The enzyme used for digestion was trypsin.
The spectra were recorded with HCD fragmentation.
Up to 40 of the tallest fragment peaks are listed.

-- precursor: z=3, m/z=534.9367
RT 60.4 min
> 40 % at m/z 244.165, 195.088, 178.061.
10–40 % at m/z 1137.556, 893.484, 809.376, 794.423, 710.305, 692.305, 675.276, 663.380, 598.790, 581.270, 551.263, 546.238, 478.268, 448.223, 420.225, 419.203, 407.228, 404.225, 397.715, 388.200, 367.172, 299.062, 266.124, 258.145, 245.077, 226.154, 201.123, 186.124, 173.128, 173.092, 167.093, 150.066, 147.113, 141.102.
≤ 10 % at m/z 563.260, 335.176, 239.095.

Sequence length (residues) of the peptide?
Residue count: 14.

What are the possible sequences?
GHATVDEVMK[Carbamidomethyl]AYPK
Estimated confidence: 0.90

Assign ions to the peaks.
y1 at 147.113, a2 at 167.093, internal AT at 173.092, internal TV-CO at 173.128, b2 at 195.088, internal TV at 201.123, y2-H2O at 226.154, y2 at 244.165, internal DE at 245.077, b3 at 266.124, b4 at 367.172, internal MK[Carbamidomethyl]A at 388.200, y6++ at 397.715, y3 at 407.228, internal K[Carbamidomethyl]AY at 420.225, y4 at 478.268, internal MK[Carbamidomethyl]AY at 551.263, b6-H2O at 563.260, b6 at 581.270, b11++ at 598.790, y5 at 663.380, b7-H2O at 692.305, b7 at 710.305, y6 at 794.423, b8 at 809.376, y7 at 893.484, y9 at 1137.556

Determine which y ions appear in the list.
y1, y2, y3, y4, y5, y6, y7 and y9.